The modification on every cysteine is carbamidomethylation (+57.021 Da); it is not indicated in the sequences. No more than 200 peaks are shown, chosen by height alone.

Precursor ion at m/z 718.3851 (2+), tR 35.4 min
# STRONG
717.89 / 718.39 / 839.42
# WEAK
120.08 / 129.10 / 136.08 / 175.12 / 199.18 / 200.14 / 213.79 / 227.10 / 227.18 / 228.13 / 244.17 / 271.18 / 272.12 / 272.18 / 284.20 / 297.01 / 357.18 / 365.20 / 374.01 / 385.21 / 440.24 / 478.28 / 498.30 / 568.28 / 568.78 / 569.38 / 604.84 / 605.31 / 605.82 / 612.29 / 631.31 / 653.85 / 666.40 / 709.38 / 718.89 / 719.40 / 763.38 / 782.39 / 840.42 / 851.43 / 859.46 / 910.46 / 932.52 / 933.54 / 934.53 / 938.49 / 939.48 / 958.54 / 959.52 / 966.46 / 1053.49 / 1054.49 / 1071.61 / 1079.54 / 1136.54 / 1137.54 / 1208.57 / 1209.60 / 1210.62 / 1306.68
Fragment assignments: 718.39 precursor++, 839.42 y9, 718.89 precursor++ isotope, 1209.60 y13, 228.13 internal GGI, 938.49 y10, 840.42 y9 isotope, 199.18 a2, 612.29 y6, 227.18 b2, 284.20 b3, 782.39 y8, 709.38 precursor-H2O++, 440.24 y4, 357.18 internal IGDA, 385.21 internal LGVD, 568.28 y12-NH3++, 175.12 y1, 498.30 b5, 272.12 internal GVD, 605.31 y13++
Rank 1: LLGVDVGGIGDAHGR - 99%
Modifications: none
Calculated mass: 1434.7579 Da
Precursor mass error: -1.6 ppm
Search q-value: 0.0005
Order not shown by the fragments: V4-D5, G8-I9, G10-D11, A12-G14

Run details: Proteins were digested with trypsin. MS2 spectra: HCD, acquired on LTQ Orbitrap Elite.